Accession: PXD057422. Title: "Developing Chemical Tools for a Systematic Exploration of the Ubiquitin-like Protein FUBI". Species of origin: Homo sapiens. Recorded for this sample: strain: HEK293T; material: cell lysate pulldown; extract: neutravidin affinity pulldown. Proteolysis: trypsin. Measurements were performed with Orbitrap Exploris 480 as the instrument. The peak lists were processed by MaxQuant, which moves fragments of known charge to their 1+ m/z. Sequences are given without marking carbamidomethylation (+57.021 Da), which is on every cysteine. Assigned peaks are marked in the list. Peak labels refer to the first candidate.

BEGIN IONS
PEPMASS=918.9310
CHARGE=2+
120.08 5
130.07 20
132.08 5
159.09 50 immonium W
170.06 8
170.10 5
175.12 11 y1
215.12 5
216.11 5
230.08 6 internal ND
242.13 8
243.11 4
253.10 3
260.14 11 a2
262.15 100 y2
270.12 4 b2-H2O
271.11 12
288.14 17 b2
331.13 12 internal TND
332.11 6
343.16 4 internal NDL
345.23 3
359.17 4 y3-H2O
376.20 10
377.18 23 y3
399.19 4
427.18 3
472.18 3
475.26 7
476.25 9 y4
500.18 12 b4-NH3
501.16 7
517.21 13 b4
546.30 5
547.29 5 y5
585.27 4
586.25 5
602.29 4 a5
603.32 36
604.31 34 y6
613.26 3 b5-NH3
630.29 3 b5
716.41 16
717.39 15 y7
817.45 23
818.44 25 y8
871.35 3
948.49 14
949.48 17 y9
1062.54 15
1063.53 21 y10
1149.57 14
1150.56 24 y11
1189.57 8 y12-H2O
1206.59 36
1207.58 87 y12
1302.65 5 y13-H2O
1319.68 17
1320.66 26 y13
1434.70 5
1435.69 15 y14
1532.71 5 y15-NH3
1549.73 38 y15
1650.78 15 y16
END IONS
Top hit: WTNDLGSNMTIGAVN(+0.98)SR, probability 0.50; or WTNDLGSN(+0.98)MTIGAVNSR, probability 0.45
The fragments leave the site open.
Source protein: Avidin (AVD, P02701); Residues: 34-50; Measured neutral mass: 1835.847 Da